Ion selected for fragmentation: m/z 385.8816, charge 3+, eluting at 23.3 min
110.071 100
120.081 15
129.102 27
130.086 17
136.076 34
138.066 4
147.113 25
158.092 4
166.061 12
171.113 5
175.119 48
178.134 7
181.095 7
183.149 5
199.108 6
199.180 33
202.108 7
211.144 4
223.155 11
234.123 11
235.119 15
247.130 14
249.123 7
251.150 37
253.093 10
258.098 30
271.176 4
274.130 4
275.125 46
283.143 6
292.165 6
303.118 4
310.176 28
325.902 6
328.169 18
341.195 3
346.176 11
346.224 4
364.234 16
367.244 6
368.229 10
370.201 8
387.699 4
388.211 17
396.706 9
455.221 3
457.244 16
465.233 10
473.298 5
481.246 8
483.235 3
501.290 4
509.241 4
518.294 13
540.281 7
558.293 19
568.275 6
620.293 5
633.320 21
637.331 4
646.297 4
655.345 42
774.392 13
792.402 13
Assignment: LLHHPTFYK
Probability: 99%
Molecular formula: C57H82N14O12
Theoretical neutral mass: 1154.6237 Da
Mass error: -0.6 ppm
Matched intensity: 68%
Bond coverage: 7 of 8
Neutral mass: 1154.623 Da
Order not fixed by the main ion series: none
Ions assigned:
mz,ion
147.113,y1
310.176,y2
457.244,y3
558.293,y4
655.345,y5
792.402,y6
396.706,y6^2
465.233,y7^2
364.234,b3
501.290,b4
251.150,b4^2
129.102,y1-H2O
130.086,y1-NH3
292.165,y2-H2O
540.281,y4-H2O
637.331,y5-H2O
774.392,y6-H2O
387.699,y6-H2O^2
346.224,b3-H2O
341.195,b6-H2O^2
199.180,a2
473.298,a4
171.113,int PT-CO
199.108,int PT
235.119,int HP
247.130,int HH-CO
249.123,int TF
275.125,int HH
346.176,int PTF
388.211,int LHH
483.235,int HPTF
509.241,int PTFY
110.071,immonium H
120.081,immonium F
136.076,immonium Y

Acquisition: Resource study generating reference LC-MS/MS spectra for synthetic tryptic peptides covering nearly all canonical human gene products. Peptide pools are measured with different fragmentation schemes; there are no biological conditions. Sample conditions: run type: standard. Fragmentation method: HCD. These are synthetic peptides, not a digest.